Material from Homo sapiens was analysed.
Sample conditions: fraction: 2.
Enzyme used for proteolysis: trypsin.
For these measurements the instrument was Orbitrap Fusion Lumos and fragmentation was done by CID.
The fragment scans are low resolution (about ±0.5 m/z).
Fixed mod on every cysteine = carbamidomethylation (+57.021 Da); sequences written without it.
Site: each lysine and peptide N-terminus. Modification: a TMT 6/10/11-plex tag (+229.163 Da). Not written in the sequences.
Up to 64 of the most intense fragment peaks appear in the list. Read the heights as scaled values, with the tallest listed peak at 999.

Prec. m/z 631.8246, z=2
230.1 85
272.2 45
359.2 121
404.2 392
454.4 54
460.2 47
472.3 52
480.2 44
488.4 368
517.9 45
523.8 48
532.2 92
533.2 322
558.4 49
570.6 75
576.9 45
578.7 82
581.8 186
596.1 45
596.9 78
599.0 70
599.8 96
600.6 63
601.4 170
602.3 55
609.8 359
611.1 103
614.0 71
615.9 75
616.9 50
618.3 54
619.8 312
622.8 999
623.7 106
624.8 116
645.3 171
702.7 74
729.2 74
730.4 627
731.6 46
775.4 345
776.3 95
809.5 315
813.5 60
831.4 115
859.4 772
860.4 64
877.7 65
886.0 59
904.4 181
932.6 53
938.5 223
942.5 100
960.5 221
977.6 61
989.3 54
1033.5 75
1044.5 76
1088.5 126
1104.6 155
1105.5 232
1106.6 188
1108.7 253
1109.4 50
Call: EELEETQR (99%)
Elemental formula: C49[13C]4H88N13[15N]O21; Calculated monoisotopic mass: 1261.6353 Da; Intensity explained: 54%; Species: Homo sapiens; Residues whose order the peaks leave open: none
Peaks accounted for:
359.2 b1
404.2 y3
460.2 a2
488.4 b2
533.2 y4
601.4 b3
602.3 b3 13C
622.8 parent-H2O++
645.3 y5-NH3
730.4 b4
731.6 b4 13C
775.4 y6
776.3 y6 13C
831.4 a5
859.4 b5
860.4 b5 13C
904.4 y7
942.5 b6-H2O
960.5 b6
1088.5 b7